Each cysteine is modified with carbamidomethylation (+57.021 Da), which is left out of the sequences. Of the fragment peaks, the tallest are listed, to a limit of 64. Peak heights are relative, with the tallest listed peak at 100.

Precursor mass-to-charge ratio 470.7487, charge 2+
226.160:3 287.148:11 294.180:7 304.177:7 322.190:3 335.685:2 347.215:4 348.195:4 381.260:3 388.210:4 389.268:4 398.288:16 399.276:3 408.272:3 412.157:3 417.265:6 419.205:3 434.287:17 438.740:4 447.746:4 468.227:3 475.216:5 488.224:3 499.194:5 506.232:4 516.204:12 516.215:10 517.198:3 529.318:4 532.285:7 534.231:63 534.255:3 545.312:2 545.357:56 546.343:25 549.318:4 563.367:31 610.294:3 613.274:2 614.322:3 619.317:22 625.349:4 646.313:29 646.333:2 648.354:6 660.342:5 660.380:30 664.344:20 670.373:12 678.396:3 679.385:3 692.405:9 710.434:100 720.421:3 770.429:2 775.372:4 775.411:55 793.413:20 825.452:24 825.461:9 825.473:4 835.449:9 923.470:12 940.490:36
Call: DDFRIKF (confidence 98%)
Mods: none
Theoretical neutral mass: 939.4814 Da
Precursor error: +1.5 ppm
Share of listed intensity explained: 54%
Cleavages seen: 6 of 6
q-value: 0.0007
Protein match: Keratin, type I cytoskeletal 9 (KRT9, P35527)
Location: 237-243
Order not shown by the fragments: none
Interpreted peaks:
226.160 3 n/a
287.148 11 n/a
294.180 7 y2
304.177 7 n/a
322.190 3 n/a
335.685 2 n/a
347.215 4 n/a
348.195 4 n/a
381.260 3 n/a
388.210 4 b6++
389.268 4 n/a
398.288 16 internal-RIK
399.276 3 n/a
408.272 3 n/a
412.157 3 n/a
417.265 6 internal-FRI
419.205 3 internal-DFR
434.287 17 n/a
438.740 4 n/a
447.746 4 n/a
468.227 3 n/a
475.216 5 n/a
488.224 3 n/a
499.194 5 n/a
506.232 4 n/a
516.204 12 n/a
516.215 10 n/a
517.198 3 n/a
529.318 4 n/a
532.285 7 internal-DFRI
534.231 63 b4
534.255 3 n/a
545.312 2 n/a
545.357 56 y4-H2O
546.343 25 y4-NH3
549.318 4 n/a
563.367 31 y4
610.294 3 n/a
613.274 2 n/a
614.322 3 n/a
619.317 22 n/a
625.349 4 n/a
646.313 29 n/a
646.333 2 n/a
648.354 6 n/a
660.342 5 n/a
660.380 30 n/a
664.344 20 n/a
670.373 12 n/a
678.396 3 n/a
679.385 3 n/a
692.405 9 n/a
710.434 100 y5
720.421 3 n/a
770.429 2 n/a
775.372 4 n/a
775.411 55 b6
793.413 20 n/a
825.452 24 n/a
825.461 9 y6
825.473 4 n/a
835.449 9 n/a
923.470 12 n/a
940.490 36 precursor

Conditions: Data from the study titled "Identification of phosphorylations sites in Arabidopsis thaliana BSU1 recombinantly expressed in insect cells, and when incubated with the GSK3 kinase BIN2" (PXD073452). Organism: Arabidopsis thaliana. Cleavage enzyme: chymotrypsin.